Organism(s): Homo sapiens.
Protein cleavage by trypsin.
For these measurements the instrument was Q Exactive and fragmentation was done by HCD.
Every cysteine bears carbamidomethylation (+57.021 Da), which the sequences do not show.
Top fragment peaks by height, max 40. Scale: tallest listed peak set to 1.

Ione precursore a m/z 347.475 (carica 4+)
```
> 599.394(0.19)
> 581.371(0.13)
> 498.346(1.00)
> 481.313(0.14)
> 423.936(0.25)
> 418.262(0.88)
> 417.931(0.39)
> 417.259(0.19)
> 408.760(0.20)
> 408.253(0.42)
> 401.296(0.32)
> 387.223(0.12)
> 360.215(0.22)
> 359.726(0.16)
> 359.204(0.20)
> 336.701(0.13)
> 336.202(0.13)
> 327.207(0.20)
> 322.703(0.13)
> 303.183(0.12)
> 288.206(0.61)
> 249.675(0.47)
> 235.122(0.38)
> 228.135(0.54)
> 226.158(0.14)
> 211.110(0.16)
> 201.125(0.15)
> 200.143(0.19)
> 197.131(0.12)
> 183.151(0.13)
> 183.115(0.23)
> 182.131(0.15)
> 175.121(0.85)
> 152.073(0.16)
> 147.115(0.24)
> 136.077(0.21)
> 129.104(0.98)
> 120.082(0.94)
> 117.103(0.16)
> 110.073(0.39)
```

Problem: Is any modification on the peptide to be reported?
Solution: None to report.

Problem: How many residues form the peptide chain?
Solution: Residues: 12.

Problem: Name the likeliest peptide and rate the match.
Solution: VQVVKPHTPLIR
Conf.: near certain

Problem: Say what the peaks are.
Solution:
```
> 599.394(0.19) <y5>
> 581.371(0.13) <unassigned>
> 498.346(1.00) <y4>
> 481.313(0.14) <unassigned>
> 423.936(0.25) <unassigned>
> 418.262(0.88) <unassigned>
> 417.931(0.39) <unassigned>
> 417.259(0.19) <y7^2>
> 408.760(0.20) <unassigned>
> 408.253(0.42) <y7-H2O^2>
> 401.296(0.32) <y3>
> 387.223(0.12) <unassigned>
> 360.215(0.22) <y6-NH3^2>
> 359.726(0.16) <y6-H2O^2>
> 359.204(0.20) <unassigned>
> 336.701(0.13) <unassigned>
> 336.202(0.13) <unassigned>
> 327.207(0.20) <b3>
> 322.703(0.13) <unassigned>
> 303.183(0.12) <unassigned>
> 288.206(0.61) <y2>
> 249.675(0.47) <y4^2>
> 235.122(0.38) <internal PH>
> 228.135(0.54) <b2>
> 226.158(0.14) <internal KP>
> 211.110(0.16) <b2-NH3>
> 201.125(0.15) <unassigned>
> 200.143(0.19) <a2>
> 197.131(0.12) <unassigned>
> 183.151(0.13) <unassigned>
> 183.115(0.23) <unassigned>
> 182.131(0.15) <unassigned>
> 175.121(0.85) <y1>
> 152.073(0.16) <unassigned>
> 147.115(0.24) <unassigned>
> 136.077(0.21) <unassigned>
> 129.104(0.98) <unassigned>
> 120.082(0.94) <unassigned>
> 117.103(0.16) <unassigned>
> 110.073(0.39) <imm(H)>
```

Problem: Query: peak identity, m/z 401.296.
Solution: At m/z 401.296 the ion is y3, which denotes the last 3 residues (LIR), charge 1+.

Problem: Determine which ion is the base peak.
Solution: The peak at m/z 498.346 is y4: the last 4 residues (PLIR), charge 1+.

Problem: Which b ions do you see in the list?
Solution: b2 and b3.

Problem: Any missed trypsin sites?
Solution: Missed sites: 0.